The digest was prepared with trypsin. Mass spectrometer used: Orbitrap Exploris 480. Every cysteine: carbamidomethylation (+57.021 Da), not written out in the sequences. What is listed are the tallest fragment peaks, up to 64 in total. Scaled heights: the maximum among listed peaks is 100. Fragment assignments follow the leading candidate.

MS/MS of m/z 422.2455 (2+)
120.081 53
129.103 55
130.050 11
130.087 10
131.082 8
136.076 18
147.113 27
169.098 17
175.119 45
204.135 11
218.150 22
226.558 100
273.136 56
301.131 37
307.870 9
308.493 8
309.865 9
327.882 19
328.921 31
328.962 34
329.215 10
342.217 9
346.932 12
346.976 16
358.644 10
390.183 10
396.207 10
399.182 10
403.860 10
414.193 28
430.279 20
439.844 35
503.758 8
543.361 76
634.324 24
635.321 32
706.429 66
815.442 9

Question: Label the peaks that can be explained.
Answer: 175.119 y(1)+ +R, 430.279 y(4)+ +ALA, 543.361 y(5)+ +I, 706.429 y(6)+ +Y, 301.131 b(2)+ +HY, 342.217 y(3)-NH3+, 396.207 b(3)-H2O+, 273.136 a(2)+, 136.076 immonium Y

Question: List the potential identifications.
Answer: HYIALAR
Reliability: 95%
Could also be: -

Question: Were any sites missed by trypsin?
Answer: None.